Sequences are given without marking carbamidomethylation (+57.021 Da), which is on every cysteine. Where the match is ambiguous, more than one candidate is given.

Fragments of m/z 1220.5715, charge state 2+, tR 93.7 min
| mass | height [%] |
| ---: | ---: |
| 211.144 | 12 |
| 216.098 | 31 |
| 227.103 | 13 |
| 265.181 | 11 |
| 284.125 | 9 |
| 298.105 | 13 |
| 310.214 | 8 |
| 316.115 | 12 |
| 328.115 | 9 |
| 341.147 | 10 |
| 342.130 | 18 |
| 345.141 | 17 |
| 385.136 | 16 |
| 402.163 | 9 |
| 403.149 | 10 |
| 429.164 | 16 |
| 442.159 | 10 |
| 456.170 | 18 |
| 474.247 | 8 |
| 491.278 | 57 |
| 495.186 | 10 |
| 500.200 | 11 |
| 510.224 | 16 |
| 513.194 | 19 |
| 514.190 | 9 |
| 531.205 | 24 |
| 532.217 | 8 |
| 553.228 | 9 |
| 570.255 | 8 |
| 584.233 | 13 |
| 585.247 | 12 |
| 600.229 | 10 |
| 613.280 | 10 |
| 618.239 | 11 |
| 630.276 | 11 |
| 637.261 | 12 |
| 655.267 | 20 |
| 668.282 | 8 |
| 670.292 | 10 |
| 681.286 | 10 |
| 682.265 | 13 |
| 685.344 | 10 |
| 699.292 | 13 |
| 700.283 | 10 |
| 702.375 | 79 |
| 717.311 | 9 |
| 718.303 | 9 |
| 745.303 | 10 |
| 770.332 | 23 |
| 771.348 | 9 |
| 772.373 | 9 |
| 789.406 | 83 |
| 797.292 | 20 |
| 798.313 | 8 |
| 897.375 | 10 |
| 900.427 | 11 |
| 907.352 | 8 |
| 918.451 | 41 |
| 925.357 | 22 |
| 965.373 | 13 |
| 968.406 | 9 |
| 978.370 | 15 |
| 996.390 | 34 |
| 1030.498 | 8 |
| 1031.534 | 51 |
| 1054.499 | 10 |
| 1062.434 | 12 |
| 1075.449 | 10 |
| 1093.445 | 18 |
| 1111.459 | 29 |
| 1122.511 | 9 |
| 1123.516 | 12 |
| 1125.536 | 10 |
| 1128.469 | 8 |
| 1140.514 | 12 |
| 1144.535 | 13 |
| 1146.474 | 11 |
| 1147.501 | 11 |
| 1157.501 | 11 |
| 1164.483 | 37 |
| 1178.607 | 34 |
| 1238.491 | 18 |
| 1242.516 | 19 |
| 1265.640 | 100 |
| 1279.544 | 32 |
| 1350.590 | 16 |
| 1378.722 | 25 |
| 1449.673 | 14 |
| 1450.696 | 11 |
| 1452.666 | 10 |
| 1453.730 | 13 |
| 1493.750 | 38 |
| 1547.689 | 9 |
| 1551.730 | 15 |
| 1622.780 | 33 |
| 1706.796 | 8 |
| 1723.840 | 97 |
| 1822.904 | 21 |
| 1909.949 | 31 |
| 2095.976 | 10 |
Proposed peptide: SQEGESVTEDISFLESPNPENK(+4)
Est. probability: 0.99
Theoretical neutral mass: 2439.1227 Da; Precursor mass error: +2.3 ppm; Bond coverage: 17 of 21; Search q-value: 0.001; Neutral mass: 2439.128 Da
Fragment matches: 216.098 is b2, 227.103 is int PE, 265.181 is y2, 298.105 is int EGE-H2O, 316.115 is int EGE, 328.115 is b3-NH3, 341.147 is int NPE, 345.141 is b3, 385.136 is b4-NH3, 402.163 is b4, 403.149 is int EGES, 474.247 is y4-NH3, 491.278 is y4, 513.194 is b5-H2O, 531.205 is b5, 600.229 is b6-H2O, 618.239 is b6, 685.344 is y6-NH3, 699.292 is b7-H2O, 700.283 is b7-NH3, 702.375 is y6, 717.311 is b7, 772.373 is y7-NH3, 789.406 is y7, 918.451 is y8, 1031.534 is y9, 1062.434 is b10, 1157.501 is b11-H2O, 1178.607 is y10, 1265.640 is y11, 1378.722 is y12, 1493.750 is y13, 1622.780 is y14, 1706.796 is y15-NH3, 1723.840 is y15, 1822.904 is y16, 1909.949 is y17

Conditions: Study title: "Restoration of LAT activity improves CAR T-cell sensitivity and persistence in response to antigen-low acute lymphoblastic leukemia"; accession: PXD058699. Sampled organism(s): Homo sapiens. Experimental condition: strain: Jurkat (CD22BBz CAR clone) co-incubated with NALM6; material: cells; time: 15 min co-incubation; extract: phosphopeptides (TiO2 and Fe-NTA enrichment); fraction: high pH fraction 11. Enzyme used for proteolysis: trypsin. Spectra were acquired by HCD fragmentation; the instrument was Q Exactive HF-X.